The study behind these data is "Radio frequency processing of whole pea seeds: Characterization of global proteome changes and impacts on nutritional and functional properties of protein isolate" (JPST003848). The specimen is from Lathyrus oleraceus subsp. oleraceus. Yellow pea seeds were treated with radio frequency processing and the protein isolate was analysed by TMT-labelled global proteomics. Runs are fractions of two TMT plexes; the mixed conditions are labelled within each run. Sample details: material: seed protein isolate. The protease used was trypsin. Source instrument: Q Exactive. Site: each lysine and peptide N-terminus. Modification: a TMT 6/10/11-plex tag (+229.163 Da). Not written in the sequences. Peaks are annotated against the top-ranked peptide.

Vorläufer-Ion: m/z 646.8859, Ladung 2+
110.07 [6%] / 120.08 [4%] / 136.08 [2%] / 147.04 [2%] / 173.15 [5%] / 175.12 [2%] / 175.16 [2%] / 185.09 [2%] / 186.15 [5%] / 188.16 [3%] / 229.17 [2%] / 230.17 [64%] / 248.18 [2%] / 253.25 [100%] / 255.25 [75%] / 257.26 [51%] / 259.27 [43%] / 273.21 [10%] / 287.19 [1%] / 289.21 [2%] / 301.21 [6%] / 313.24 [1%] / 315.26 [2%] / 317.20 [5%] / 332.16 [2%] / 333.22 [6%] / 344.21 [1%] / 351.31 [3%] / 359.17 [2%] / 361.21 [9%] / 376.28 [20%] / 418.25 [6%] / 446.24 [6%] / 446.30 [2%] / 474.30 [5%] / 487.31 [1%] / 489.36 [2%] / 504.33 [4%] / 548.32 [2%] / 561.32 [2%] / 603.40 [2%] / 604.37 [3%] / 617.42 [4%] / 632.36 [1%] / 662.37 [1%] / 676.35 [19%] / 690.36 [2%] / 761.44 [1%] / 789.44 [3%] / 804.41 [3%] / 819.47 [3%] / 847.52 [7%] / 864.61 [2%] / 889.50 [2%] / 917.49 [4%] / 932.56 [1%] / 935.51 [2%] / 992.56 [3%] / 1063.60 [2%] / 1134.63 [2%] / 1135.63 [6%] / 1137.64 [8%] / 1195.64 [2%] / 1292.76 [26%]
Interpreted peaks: y1+ +K (376.28); y2+ +Q (504.33); y3+ +I (617.42); y5+ +SD (819.47); y6+ +L (932.56); b1+ +M (361.21); b2+ +L (474.30); b3+ +S (561.32); b4+ +D (676.35); b5+ +I (789.44); b6+ +Q (917.49); y2-NH3+ (487.31); a1+ (333.22); a2+ (446.30); a5+ (761.44); a6+ (889.50); precursor+ (1292.76); intact tag (230.17)
Top hit: MLSDIQK
Confidence: 90%
Next best: none
Modified residues: only the fixed ones; Chemical formula: C51[13C]8H103N11[15N]2O16S; Mass error: -0.2 ppm; Bonds covered: 6 of 6; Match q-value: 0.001; Protein match: RNA helicase (KIW84_058030, A0A9D5AIX9); Location: 390-396; Species: Pisum sativum